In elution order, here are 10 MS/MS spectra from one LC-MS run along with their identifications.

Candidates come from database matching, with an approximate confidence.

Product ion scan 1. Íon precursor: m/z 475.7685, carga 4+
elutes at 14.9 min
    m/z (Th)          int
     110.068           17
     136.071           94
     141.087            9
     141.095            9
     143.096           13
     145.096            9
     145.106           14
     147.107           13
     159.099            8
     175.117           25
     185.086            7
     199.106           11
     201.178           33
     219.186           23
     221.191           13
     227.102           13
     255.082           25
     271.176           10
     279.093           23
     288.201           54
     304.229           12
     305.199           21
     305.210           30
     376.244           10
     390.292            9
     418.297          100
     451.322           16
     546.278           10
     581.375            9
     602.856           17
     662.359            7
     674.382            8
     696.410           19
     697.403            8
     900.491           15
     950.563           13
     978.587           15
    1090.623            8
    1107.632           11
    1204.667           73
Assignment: [iTRAQ8plex]-LYDPEK[iTRAQ8plex]EELR
Certainty: 99%
Precursor mass error: -6.0 ppm
Observed mass: 1899.045 Da
Residues the ladder does not order: Y2-D3
Explained peaks: y1 at 175.117, y2 at 288.201, y4 at 546.278, y5 at 978.587, y6 at 1107.632, y7 at 1204.667, y7++ at 602.856, b1 at 418.297, y2-NH3 at 271.176, y6-NH3 at 1090.623, tag ion at 305.210

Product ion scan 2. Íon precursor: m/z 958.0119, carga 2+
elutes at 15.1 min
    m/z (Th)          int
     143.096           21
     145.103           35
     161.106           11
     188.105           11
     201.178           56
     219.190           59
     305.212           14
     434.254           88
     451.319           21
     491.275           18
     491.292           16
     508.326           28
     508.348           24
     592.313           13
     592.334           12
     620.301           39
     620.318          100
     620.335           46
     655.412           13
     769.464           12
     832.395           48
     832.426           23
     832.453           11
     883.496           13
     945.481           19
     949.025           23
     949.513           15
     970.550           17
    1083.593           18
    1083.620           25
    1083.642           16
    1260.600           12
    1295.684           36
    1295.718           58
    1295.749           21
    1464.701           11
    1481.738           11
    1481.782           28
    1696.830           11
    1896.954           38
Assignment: [iTRAQ8plex]-EGEPDLSNNFGK[iTRAQ8plex]
Certainty: 99%
Precursor mass error: +7.7 ppm
Observed mass: 1914.009 Da
Residues the ladder does not order: P4-D5
Explained peaks: y1 at 451.319, y2 at 508.348, y3 at 655.412, y4 at 769.464, y5 at 883.496, y7 at 1083.620, y9 at 1295.684, y11 at 1481.738, b1 at 434.254, b2 at 491.275, b3 at 620.318, b5 at 832.395, b6 at 945.481, b9 at 1260.600, b11 at 1464.701, a3 at 592.334, tag ion at 305.212

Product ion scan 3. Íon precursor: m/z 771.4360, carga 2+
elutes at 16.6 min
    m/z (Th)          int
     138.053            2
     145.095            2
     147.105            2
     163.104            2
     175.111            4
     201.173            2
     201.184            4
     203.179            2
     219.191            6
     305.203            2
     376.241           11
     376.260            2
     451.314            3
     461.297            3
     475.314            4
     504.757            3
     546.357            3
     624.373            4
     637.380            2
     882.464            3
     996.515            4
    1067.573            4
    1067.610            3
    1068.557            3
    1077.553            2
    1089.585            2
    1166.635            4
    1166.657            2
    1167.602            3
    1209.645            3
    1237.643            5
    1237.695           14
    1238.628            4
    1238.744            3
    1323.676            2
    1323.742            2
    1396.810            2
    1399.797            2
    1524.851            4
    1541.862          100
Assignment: [iTRAQ8plex]-AVANSTSATFLR
Certainty: 90%
Precursor mass error: +3.8 ppm
Observed mass: 1540.857 Da
Residues the ladder does not order: S5-R12
Explained peaks: y8 at 882.464, y9 at 996.515, y11 at 1166.635, b2 at 475.314, b3 at 546.357, b9-H2O at 1089.585, b10-NH3 at 1237.643, prec at 1541.862

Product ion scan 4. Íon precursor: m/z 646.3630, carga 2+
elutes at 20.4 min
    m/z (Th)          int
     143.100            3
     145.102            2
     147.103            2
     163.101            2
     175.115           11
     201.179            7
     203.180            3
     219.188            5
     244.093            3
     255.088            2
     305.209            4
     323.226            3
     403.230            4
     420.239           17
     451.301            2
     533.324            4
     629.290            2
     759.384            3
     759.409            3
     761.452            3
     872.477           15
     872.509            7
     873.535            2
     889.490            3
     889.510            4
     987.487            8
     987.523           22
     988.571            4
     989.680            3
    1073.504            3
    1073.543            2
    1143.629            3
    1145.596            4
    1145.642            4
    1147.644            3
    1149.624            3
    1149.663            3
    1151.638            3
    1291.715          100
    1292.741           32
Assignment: [iTRAQ8plex]-DLLNEVER
Certainty: 98%
Precursor mass error: +2.2 ppm
Observed mass: 1290.711 Da
Residues the ladder does not order: L3-E5, E7-R8
Explained peaks: y3 at 403.230, y6 at 759.409, y7 at 872.477, b1 at 420.239, b2 at 533.324, b5 at 889.490, b6 at 988.571, y5-NH3 at 629.290, prec at 1291.715

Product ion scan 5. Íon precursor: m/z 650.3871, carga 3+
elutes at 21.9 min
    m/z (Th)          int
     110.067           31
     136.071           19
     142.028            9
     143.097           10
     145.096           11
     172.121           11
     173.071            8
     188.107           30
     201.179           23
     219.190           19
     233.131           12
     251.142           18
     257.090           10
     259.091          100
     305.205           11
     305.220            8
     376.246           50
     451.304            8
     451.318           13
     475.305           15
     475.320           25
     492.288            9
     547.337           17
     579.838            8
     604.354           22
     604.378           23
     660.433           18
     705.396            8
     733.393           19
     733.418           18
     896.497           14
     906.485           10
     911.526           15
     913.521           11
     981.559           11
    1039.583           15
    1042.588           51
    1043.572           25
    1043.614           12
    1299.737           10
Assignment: [iTRAQ8plex]-LELHNAGFLAQK[iTRAQ8plex]
Certainty: 90%
Precursor mass error: +2.0 ppm
Observed mass: 1948.139 Da
Residues the ladder does not order: L1-E2, L3-N5, A6-G7, F8-L9, A10-Q11
Explained peaks: y1 at 451.318, b2 at 547.337, b5 at 911.526, b7 at 1039.583, b9 at 1299.737

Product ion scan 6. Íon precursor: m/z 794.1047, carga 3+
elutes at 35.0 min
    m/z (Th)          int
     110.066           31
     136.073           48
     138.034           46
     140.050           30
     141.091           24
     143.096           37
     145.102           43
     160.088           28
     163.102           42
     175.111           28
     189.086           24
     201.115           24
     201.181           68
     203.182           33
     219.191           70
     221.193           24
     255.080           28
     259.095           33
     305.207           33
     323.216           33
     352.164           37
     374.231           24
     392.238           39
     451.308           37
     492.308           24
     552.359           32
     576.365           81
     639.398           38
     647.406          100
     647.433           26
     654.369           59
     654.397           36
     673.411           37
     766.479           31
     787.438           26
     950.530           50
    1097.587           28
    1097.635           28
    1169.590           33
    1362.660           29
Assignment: [iTRAQ8plex]-SVYPTNSDLFLTVSTK[iTRAQ8plex]
Certainty: 90%
Precursor mass error: -9.4 ppm
Observed mass: 2379.292 Da
Residues the ladder does not order: V2-Y3, P4-V13, T15-K16
Explained peaks: y2 at 552.359, y3 at 639.398, b1 at 392.238, b3 at 654.369, imm. Y at 136.073

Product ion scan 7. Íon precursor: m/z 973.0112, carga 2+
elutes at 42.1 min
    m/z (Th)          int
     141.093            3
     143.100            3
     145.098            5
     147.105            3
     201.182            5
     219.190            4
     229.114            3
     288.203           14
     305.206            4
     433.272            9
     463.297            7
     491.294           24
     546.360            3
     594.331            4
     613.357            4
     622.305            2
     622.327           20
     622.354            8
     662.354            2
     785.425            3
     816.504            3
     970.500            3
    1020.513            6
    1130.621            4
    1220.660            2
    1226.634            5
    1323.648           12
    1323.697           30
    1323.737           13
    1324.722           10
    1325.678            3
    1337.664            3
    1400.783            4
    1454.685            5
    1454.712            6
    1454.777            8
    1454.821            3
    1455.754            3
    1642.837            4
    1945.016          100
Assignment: [iTRAQ8plex]-WMPPASGELRPDVW
Certainty: 90%
Precursor mass error: +10.7 ppm
Observed mass: 1944.008 Da
Residues the ladder does not order: P4-E8, L9-W14
Explained peaks: y6 at 785.425, y11 at 1226.634, y12 at 1323.648, y13 at 1454.712, b1 at 491.294, b2 at 622.327, a1 at 463.297, a2 at 594.331

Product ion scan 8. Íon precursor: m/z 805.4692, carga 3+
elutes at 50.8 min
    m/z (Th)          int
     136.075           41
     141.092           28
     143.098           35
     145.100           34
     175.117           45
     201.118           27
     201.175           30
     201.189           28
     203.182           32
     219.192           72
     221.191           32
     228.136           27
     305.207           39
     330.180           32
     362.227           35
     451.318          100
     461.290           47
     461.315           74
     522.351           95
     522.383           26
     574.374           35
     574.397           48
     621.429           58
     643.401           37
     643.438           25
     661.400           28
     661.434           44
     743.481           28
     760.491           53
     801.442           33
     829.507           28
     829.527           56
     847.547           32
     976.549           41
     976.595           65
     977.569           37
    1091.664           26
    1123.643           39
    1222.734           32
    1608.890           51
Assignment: [iTRAQ8plex]-GVLSVSEFVTAGDNLVAK[iTRAQ8plex]
Certainty: 90%
Precursor mass error: +7.4 ppm
Observed mass: 2413.386 Da
Residues the ladder does not order: G1-L3, S6-E7, V9-L15
Explained peaks: y1 at 451.318, y2 at 522.351, y3 at 621.429, b3 at 574.397, b4 at 661.434, b5 at 760.491, b7 at 976.549, b8 at 1123.643, b4-H2O at 643.401, b6-H2O at 829.507

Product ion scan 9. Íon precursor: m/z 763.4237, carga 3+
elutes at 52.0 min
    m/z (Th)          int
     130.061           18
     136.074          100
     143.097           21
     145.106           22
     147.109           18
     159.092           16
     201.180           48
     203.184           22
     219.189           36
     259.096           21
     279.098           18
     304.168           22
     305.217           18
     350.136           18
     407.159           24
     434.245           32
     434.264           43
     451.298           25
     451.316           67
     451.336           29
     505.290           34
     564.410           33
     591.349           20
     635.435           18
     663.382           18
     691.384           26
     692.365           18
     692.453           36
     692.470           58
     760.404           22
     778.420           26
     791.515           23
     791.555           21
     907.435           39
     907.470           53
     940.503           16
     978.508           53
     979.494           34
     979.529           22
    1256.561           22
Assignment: [iTRAQ8plex]-EAWSEAYDQLVGAIK[iTRAQ8plex]
Certainty: 99%
Precursor mass error: +8.0 ppm
Observed mass: 2287.249 Da
Residues the ladder does not order: S4-E5, A6-D8, Q9-L10
Explained peaks: y1 at 451.316, y2 at 564.410, y3 at 635.435, y4 at 692.453, y5 at 791.515, b1 at 434.264, b2 at 505.290, b3 at 691.384, b5 at 907.435, b8 at 1256.561, b4-H2O at 760.404, a3 at 663.382, int. YD at 279.098, imm. Y at 136.074, imm. W at 159.092

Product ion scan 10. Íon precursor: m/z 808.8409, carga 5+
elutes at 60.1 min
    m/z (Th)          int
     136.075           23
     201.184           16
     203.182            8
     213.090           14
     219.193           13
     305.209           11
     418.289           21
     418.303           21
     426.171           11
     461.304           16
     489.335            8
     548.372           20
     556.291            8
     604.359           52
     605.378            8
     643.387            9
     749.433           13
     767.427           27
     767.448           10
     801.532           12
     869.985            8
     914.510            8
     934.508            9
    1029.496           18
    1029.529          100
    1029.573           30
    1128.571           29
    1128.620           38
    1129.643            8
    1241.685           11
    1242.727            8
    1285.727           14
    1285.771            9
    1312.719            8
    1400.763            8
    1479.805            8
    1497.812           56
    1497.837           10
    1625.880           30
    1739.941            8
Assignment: [iTRAQ8plex]-IADYFDVIAGTSTGGLITAMLGAPDANANNPRPK[iTRAQ8plex]
Certainty: 90%
Precursor mass error: +9.5 ppm
Observed mass: 4039.168 Da
Residues the ladder does not order: G10-M20, G22-A23, A26-N30, P31-R32, P33-K34
Explained peaks: y2 at 548.372, y4 at 801.532, y9 at 1285.727, y10 at 1400.763, y11 at 1497.812, y13 at 1625.880, y14++ at 869.985, b1 at 418.303, b2 at 489.335, b3 at 604.359, b4 at 767.427, b5 at 914.510, b6 at 1029.529, b7 at 1128.571, b8 at 1241.685, b9 at 1312.719, y11-H2O at 1479.805, b4-H2O at 749.433, int. PD at 213.090, int. DYF at 426.171, imm. Y at 136.075

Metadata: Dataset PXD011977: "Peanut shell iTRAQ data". Organism: Arachis hypogaea. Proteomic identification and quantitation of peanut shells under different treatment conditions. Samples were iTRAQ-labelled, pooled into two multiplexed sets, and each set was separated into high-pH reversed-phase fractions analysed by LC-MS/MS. The proteins underwent trypsin digestion. Acquisition instrument: TripleTOF 5600.